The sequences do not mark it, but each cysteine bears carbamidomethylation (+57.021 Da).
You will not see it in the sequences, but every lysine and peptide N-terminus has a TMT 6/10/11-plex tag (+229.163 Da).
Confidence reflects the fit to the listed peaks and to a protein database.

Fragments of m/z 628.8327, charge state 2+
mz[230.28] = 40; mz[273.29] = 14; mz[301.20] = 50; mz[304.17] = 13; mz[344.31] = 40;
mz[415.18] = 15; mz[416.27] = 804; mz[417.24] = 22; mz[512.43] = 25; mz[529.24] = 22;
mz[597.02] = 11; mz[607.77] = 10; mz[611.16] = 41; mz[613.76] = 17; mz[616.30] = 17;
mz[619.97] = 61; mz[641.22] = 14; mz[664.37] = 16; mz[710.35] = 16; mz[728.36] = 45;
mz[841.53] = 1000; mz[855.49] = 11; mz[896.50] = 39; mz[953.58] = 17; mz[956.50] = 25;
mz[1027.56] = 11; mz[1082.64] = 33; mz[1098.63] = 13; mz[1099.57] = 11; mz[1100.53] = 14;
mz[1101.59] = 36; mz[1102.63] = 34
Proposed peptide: ADPQSPAWR (confidence 99%)
PTMs: only the fixed ones
Mass error: -0.3 ppm
Explained intensity: 85%
Cleavages seen: 5 of 8
From protein: E3 ubiquitin-protein ligase listerin (PAPYR_2249, A0ABQ8UU07)
Taxon: Paratrimastix pyriformis
Observed mass: 1255.651 Da
Order not fixed by the main ion series: P3-S5, P6-A7
What each peak is:
y4 529.24
y7 841.53
y8 956.50
b1 301.20
b2 416.27
b5 728.36
b7 896.50
b8 1082.64
y2-17 344.31
b5-18 710.35
p-18(2+) 619.97
b2 13C 417.24

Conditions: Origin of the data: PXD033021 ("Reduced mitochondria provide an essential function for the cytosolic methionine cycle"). Origin (species): Paratrimastix pyriformis. The digestion used trypsin. Which instrument and fragmentation? Orbitrap Fusion and CID. MS2 resolution: low (0.5 m/z tolerance).